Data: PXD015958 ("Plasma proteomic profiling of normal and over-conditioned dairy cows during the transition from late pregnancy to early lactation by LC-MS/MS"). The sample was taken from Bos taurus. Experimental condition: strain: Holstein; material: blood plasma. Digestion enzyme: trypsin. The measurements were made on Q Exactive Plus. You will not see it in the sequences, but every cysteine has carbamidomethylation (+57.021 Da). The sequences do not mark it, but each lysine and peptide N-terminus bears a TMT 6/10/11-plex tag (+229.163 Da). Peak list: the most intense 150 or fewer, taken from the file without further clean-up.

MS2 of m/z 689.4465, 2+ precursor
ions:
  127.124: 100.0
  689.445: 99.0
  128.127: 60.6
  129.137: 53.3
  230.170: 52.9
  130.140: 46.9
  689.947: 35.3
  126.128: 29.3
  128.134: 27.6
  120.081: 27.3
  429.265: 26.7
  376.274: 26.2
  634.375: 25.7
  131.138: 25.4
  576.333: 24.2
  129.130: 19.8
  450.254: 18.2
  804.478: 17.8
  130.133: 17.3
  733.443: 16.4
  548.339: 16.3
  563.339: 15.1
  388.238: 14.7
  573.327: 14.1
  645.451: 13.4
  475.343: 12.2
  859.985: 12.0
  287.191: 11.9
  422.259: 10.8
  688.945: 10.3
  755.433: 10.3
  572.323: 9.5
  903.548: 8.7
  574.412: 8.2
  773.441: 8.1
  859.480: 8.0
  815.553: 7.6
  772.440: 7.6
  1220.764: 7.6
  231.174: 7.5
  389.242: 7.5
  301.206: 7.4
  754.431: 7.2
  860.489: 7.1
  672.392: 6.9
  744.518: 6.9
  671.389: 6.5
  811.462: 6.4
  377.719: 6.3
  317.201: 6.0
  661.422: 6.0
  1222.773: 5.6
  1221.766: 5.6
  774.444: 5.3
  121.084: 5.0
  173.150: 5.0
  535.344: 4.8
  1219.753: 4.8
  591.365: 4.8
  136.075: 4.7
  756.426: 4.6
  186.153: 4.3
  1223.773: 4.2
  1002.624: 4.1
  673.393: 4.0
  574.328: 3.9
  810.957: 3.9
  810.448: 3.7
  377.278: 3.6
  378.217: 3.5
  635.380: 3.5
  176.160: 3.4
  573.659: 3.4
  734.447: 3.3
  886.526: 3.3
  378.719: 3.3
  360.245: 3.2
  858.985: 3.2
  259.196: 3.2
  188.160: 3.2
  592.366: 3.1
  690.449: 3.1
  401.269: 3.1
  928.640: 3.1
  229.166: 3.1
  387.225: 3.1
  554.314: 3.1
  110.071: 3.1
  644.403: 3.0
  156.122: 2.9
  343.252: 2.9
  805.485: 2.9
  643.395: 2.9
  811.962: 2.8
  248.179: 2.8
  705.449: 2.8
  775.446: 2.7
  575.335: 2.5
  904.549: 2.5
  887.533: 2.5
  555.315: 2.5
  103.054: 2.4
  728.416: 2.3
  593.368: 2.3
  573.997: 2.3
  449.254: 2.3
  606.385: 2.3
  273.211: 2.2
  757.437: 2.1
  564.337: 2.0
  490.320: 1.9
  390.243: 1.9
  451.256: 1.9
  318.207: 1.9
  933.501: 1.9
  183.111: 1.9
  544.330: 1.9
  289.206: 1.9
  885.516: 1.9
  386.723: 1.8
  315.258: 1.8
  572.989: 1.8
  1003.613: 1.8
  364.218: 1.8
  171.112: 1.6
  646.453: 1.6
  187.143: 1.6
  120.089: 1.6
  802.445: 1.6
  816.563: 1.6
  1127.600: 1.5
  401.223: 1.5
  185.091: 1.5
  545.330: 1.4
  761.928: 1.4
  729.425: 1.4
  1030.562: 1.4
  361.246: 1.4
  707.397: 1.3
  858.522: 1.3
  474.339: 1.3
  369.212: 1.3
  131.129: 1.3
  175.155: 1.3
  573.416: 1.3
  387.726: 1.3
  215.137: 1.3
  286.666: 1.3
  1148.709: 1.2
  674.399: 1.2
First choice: GYLAVAVVK
Reliability: secure
Competing matches: nothing close
Modified residues: only the fixed ones
Formula: C60[13C]8H114N12[15N]2O15
Calculated monoisotopic mass: 1376.8797 Da
Bonds covered: 8 of 8
Order not fixed by the main ion series: none
Assigned peaks:
376.274  y1
475.343  y2
574.412  y3
645.451  y4
744.518  y5
815.553  y6
928.640  y7
287.191  b1
450.254  b2
563.339  b3
634.375  b4
733.443  b5
804.478  b6
903.548  b7
1002.624  b8
259.196  a1
422.259  a2
535.344  a3
606.385  a4
705.449  a5
689.445  p++
136.075  Y immonium
230.170  whole tag
126.128  tag reporter
127.124  tag reporter
128.127  tag reporter
128.134  tag reporter
129.130  tag reporter
129.137  tag reporter
130.133  tag reporter
130.140  tag reporter
131.138  tag reporter
231.174  whole tag isotope
377.278  y1 isotope
451.256  b2 isotope
564.337  b3 isotope
635.380  b4 isotope
646.453  y4 isotope
689.947  p++ isotope
690.449  p++ 2nd isotope
734.447  b5 isotope
805.485  b6 isotope
816.563  y6 isotope
904.549  b7 isotope